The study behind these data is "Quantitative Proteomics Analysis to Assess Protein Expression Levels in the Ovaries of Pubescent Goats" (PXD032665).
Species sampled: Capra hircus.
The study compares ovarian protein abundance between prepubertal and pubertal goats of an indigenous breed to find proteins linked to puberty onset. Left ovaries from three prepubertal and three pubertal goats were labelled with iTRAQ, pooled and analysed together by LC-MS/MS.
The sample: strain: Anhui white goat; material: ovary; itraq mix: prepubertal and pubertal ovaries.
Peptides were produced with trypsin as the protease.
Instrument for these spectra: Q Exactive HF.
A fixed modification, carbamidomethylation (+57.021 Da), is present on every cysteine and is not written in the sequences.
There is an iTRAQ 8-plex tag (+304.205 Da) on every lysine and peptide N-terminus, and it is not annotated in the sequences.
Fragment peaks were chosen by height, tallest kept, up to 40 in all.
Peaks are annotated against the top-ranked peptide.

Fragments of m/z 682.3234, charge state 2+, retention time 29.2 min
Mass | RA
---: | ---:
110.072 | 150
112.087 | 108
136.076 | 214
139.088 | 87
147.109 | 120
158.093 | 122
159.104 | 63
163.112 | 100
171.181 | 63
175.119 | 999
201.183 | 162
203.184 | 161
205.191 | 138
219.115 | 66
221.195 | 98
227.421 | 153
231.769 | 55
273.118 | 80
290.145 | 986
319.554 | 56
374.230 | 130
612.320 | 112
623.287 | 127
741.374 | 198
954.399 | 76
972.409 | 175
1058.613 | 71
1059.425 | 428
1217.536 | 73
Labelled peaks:
mz,ion
175.119,y1
290.145,y2
623.287,y5
972.409,y8
741.374,b4
158.093,y1-NH3
273.118,y2-NH3
954.399,y8-H2O
219.115,int FA
112.087,R-NH3 immonium
136.076,Y immonium
Plausible peptides:
- SGYEFADDR	very strong
Formula: C52[13C]7H86N15[15N]O21 | Share of listed intensity explained: 59% | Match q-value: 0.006 | Residues whose order the peaks leave open: G2-E4, F5-D7